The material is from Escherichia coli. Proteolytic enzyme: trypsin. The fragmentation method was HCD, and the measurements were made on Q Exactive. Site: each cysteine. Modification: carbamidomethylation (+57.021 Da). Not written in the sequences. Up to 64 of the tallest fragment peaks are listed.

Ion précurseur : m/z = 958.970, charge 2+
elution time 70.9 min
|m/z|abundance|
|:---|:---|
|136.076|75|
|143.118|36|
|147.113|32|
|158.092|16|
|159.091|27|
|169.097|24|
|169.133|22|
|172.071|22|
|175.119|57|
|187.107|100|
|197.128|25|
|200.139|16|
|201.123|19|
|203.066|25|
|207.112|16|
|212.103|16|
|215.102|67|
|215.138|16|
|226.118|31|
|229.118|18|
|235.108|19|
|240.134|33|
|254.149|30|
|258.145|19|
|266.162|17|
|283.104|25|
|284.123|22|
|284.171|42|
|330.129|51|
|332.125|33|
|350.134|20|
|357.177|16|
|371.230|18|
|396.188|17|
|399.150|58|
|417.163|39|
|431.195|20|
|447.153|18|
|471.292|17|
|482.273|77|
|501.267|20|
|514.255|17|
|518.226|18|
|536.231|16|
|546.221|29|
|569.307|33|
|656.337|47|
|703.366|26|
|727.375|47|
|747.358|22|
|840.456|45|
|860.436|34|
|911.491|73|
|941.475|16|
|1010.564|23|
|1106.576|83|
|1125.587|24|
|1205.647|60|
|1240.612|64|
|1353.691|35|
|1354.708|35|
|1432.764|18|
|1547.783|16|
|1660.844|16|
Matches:
1. DVDSFIDDVALASSPTHK | near certain
Mods: none
Calculated mass: 1915.9163 Da
Explained intensity: 51%
Cleavages seen: 15 of 17
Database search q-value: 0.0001
Source protein: Uncharacterized protein YegU (yegU, P76418)
Precursor neutral mass: 1915.925 Da
Peak annotations: 147.11 = y1 | 284.17 = y2 | 482.27 = y4 | 569.31 = y5 | 656.34 = y6 | 727.38 = y7 | 840.46 = y8 | 911.49 = y9 | 1010.56 = y10 | 1125.59 = y11 | 1240.61 = y12 | 1353.69 = y13 | 215.10 = b2 | 330.13 = b3 | 417.16 = b4 | 266.16 = y2-H2O | 399.15 = b4-H2O | 546.22 = b5-H2O | 187.11 = a2 | 201.12 = internal-ID-CO | 203.07 = internal-DS | 207.11 = internal-SF-CO | 229.12 = internal-ID | 235.11 = internal-SF | 332.13 = internal-DSF-H2O | 350.13 = internal-DSF